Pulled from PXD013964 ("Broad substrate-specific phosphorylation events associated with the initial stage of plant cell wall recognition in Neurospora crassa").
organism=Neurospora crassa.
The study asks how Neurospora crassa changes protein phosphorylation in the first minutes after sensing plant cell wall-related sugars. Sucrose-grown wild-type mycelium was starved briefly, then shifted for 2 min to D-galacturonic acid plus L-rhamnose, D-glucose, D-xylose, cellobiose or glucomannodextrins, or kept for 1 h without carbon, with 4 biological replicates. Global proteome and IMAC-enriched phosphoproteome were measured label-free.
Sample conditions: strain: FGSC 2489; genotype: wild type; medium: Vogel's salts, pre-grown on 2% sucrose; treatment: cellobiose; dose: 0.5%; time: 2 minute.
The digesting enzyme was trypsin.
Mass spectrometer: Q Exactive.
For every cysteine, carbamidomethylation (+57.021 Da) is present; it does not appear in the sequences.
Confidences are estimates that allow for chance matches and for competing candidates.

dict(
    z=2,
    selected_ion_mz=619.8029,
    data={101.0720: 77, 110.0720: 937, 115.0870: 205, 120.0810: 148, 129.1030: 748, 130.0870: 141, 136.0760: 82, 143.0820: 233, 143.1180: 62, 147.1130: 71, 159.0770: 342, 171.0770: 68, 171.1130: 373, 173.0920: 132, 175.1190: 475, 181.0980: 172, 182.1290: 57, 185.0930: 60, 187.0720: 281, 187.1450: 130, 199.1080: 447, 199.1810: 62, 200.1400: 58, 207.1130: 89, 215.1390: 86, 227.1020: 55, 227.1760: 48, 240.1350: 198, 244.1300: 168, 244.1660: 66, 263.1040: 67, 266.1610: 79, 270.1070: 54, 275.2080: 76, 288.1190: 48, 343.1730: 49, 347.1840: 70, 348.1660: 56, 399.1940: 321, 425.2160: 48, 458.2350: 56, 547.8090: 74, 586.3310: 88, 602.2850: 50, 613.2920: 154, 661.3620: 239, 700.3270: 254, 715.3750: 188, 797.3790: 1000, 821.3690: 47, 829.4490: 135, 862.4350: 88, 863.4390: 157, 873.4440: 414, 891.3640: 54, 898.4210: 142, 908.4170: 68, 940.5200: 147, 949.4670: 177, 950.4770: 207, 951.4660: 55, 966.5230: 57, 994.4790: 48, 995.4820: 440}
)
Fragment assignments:
y7	797.38
y1	175.12
y9	995.48
y7 2+	399.19
y6	700.33
b2	143.08
a2	115.09
b3	244.13
y5	613.29
y8	898.42
imm(Y)	136.08
y3	425.22
Sequence: AATPTPSSTSYR
Probability correct: 99%
Calculated monoisotopic mass: 1237.5939 Da
Matched intensity: 31%
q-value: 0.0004
Neutral mass: 1237.591 Da
Stretches of unproven order: S8-T9, S10-Y11